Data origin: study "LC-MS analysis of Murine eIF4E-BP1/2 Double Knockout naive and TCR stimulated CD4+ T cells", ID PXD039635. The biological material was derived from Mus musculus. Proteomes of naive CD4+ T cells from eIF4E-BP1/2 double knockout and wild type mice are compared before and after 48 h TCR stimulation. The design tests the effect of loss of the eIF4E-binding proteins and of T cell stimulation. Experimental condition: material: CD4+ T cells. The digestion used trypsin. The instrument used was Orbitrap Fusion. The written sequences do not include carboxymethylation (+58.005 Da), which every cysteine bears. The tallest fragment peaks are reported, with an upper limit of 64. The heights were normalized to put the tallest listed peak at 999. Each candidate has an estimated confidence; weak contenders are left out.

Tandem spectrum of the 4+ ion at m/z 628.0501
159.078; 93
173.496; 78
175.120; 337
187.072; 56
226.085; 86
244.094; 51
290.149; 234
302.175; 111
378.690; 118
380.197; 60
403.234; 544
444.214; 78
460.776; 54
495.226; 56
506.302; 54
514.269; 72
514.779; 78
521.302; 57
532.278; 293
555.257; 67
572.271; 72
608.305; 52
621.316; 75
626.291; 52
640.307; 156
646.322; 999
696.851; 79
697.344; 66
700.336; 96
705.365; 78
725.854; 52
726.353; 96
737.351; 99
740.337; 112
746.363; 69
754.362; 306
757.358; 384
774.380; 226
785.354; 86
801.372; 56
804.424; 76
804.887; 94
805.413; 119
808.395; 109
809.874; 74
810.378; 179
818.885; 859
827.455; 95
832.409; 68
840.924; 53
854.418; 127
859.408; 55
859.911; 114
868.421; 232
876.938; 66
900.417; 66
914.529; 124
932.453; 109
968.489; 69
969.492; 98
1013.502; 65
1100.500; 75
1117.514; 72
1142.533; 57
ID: GEKEQQEAIEHIDEVQNEIDR (0.99)
PTMs: none | Mass error: -0.6 ppm | Explained intensity: 76% | Backbone bonds with an ion: 18 of 20 | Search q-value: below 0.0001 | Measured neutral mass: 2508.171 Da
Identified fragments: 175.120: y1 | 290.149: y2 | 403.234: y3 | 532.278: y4 | 646.322: y5 | 774.380: y6 | 1117.514: y9 | 805.413: y13++ | 840.924: y14++ | 187.072: b2 | 444.214: b4 | 572.271: b5 | 700.336: b6 | 900.417: b8 | 1013.502: b9 | 1142.533: b10 | 640.307: b11++ | 696.851: b12++ | 754.362: b13++ | 818.885: b14++ | 868.421: b15++ | 932.453: b16++ | 514.269: y4-H2O | 757.358: y6-NH3 | 378.690: y6-H2O++ | 1100.500: y9-NH3 | 740.337: y12-NH3++ | 832.409: y14-NH3++ | 809.874: b14-H2O++ | 810.378: b14-NH3++ | 859.408: b15-H2O++ | 859.911: b15-NH3++ | 159.078: a2 | 226.085: internal-NE-H2O | 244.094: internal-NE | 380.197: internal-IEH | 495.226: internal-EHID